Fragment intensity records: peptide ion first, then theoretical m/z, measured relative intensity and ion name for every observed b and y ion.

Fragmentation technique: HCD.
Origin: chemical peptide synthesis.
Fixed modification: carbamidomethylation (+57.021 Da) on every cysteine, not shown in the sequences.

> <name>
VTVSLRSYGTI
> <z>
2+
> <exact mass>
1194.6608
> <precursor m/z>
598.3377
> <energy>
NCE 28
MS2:
132.102, 15.00% [y1]
201.123, 43.99% [b2]
233.150, 11.00% [y2]
290.171, 2.00% [y3]
300.192, 2.00% [b3]
387.224, 3.00% [b4]
498.280, 3.00% [y9++]
532.790, 4.00% [b10++]
656.409, 6.00% [b6]
696.367, 15.00% [y6]
743.441, 4.00% [b7]
809.452, 17.00% [y7]
896.484, 85.99% [y8]
906.504, 16.00% [b8]
963.526, 18.01% [b9]
995.552, 100.00% [y9]
1064.573, 21.00% [b10]
1096.600, 30.00% [y10]

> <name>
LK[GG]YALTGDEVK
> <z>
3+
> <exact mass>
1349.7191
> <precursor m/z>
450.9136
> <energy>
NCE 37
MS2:
147.113, 52.98% [y1]
246.181, 60.01% [y2]
295.668, 3.00% [b4++]
324.664, 3.00% [y6++]
356.229, 16.00% [b2]
375.224, 17.00% [y3]
490.251, 22.00% [y4]
519.293, 23.00% [b3]
547.272, 100.00% [y5]
590.330, 46.00% [b4]
619.325, 5.00% [y10++]
648.320, 79.98% [y6]
703.414, 10.00% [b5]
761.404, 9.00% [y7]
832.441, 4.00% [y8]

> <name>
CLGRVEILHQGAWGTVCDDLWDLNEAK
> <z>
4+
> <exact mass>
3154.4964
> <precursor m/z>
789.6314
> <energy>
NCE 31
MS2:
147.113, 15.00% [y1]
218.150, 15.00% [y2]
274.122, 3.00% [b2]
347.193, 5.00% [y3]
438.217, 5.00% [y7++]
461.235, 20.00% [y4]
539.795, 3.00% [b9++]
574.320, 29.00% [y5]
593.310, 3.00% [b16+++]
603.824, 9.00% [b10++]
632.335, 11.00% [b11++]
667.854, 36.01% [b12++]
689.346, 72.02% [y6]
715.356, 5.00% [b6]
760.893, 18.01% [b13++]
789.404, 62.01% [b14++]
814.390, 4.00% [y21+++]
828.440, 11.00% [b7]
839.928, 36.01% [b15++]
875.426, 100.00% [y7]
889.462, 24.00% [b16++]
941.524, 16.00% [b8]
969.477, 11.00% [b17++]
988.510, 15.00% [y8]
1078.583, 16.00% [b9]
1084.504, 37.99% [b19++]
1103.537, 10.00% [y9]
1141.046, 5.00% [b20++]
1218.564, 16.00% [y10]
1378.594, 5.00% [y11]

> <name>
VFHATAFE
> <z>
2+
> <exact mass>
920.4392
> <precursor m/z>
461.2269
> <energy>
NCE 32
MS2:
148.060, 100.00% [y1]
295.129, 29.00% [y2]
384.203, 36.01% [b3]
455.240, 18.01% [b4]
556.288, 14.00% [b5]
627.325, 34.01% [b6]

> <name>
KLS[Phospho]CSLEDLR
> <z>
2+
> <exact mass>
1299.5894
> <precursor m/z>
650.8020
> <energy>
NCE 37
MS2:
175.119, 16.00% [y1]
242.186, 20.00% [b2]
288.203, 100.00% [y2]
403.230, 6.00% [y3]
532.273, 5.00% [y4]
645.357, 6.00% [y5]
732.389, 11.00% [y6]
892.419, 20.00% [y7]
1013.401, 1.00% [b8]
1059.418, 1.00% [y8]

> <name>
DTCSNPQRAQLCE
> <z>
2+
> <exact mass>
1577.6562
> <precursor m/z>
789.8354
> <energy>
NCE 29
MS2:
148.060, 5.00% [y1]
217.082, 9.00% [b2]
308.091, 96.00% [y2]
377.113, 14.00% [b3]
421.175, 23.00% [y3]
464.145, 6.00% [b4]
480.204, 3.00% [b8++]
501.245, 4.00% [y8++]
515.722, 5.00% [b9++]
549.234, 3.00% [y4]
558.267, 2.00% [y9++]
578.188, 6.00% [b5]
579.751, 9.00% [b10++]
620.271, 3.00% [y5]
636.294, 11.00% [b11++]
716.309, 3.00% [b12++]
776.372, 15.00% [y6]
904.431, 4.00% [y7]
959.400, 16.00% [b8]
1001.483, 100.00% [y8]
1030.437, 13.00% [b9]
1115.526, 16.00% [y9]
1158.496, 34.01% [b10]
1202.558, 16.00% [y10]
1271.580, 33.01% [b11]
1362.589, 3.00% [y11]

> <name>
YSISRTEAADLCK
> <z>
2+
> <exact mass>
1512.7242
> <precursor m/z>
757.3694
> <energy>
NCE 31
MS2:
147.113, 25.00% [y1]
251.103, 6.00% [b2]
307.143, 60.01% [y2]
420.228, 31.01% [y3]
535.254, 10.00% [y4]
547.759, 18.01% [b10++]
575.780, 2.00% [y10++]
606.292, 7.00% [y5]
607.320, 4.00% [b5]
632.322, 5.00% [y11++]
675.838, 8.00% [y12++]
677.329, 4.00% [y6]
837.410, 12.00% [b7]
907.419, 5.00% [y8]
908.447, 8.00% [b8]
979.484, 14.00% [b9]
1094.511, 100.00% [b10]
1150.552, 3.00% [y10]
1207.595, 42.99% [b11]
1367.626, 15.00% [b12]

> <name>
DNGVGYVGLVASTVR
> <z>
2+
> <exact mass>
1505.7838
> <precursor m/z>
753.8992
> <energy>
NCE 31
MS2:
175.119, 9.00% [y1]
230.077, 35.01% [b2]
274.187, 3.00% [y2]
287.099, 89.99% [b3]
375.235, 4.00% [y3]
386.167, 11.00% [b4]
443.188, 4.00% [b5]
462.267, 14.00% [y4]
533.304, 28.00% [y5]
606.252, 4.00% [b6]
632.373, 25.00% [y6]
696.386, 1.00% [y14++]
705.320, 2.00% [b7]
745.457, 9.00% [y7]
802.478, 100.00% [y8]
901.547, 49.00% [y9]
1064.610, 15.00% [y10]
1121.631, 74.02% [y11]
1220.700, 3.00% [y12]
1277.721, 3.00% [y13]

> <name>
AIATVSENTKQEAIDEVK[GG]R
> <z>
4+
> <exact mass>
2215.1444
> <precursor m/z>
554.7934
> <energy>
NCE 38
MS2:
175.119, 18.99% [y1]
185.128, 49.00% [b2]
256.166, 7.00% [b3]
258.666, 1.00% [y3++]
357.213, 4.00% [b4]
417.257, 22.00% [y2]
516.325, 29.00% [y3]
645.368, 46.00% [y4]
665.360, 6.00% [y10++]
672.344, 3.00% [b13++]
715.884, 3.00% [y11++]
760.395, 100.00% [y5]
772.905, 7.00% [y12++]
837.426, 3.00% [y13++]
873.479, 35.01% [y6]
880.942, 20.00% [y14++]
930.477, 7.00% [y15++]
944.516, 28.00% [y7]
1073.559, 27.00% [y8]
1201.617, 25.00% [y9]
1329.712, 6.00% [y10]
1430.760, 2.00% [y11]

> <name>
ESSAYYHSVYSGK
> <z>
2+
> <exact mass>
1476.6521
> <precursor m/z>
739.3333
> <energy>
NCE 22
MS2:
147.113, 10.00% [y1]
204.134, 23.00% [y2]
217.082, 7.00% [b2]
291.166, 38.99% [y3]
304.114, 13.00% [b3]
375.151, 21.00% [b4]
454.230, 37.01% [y4]
470.730, 7.00% [y8++]
538.214, 25.00% [b5]
552.261, 15.00% [y9++]
553.298, 11.00% [y5]
587.780, 32.01% [y10++]
631.296, 77.98% [y11++]
640.330, 47.00% [y6]
674.812, 64.01% [y12++]
701.278, 12.00% [b6]
777.389, 91.02% [y7]
838.337, 24.00% [b7]
925.369, 7.00% [b8]
940.452, 100.00% [y8]
1024.437, 23.00% [b9]
1103.516, 83.98% [y9]
1174.553, 11.00% [y10]
1187.500, 28.00% [b10]
1261.585, 20.00% [y11]
1274.532, 11.00% [b11]
1331.554, 14.00% [b12]

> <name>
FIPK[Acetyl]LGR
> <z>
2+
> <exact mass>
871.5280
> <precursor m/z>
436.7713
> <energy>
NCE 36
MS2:
175.119, 8.00% [y1]
232.140, 4.00% [y2]
261.160, 2.00% [b2]
306.695, 40.99% [y5++]
345.224, 22.00% [y3]
515.330, 28.00% [y4]
612.383, 100.00% [y5]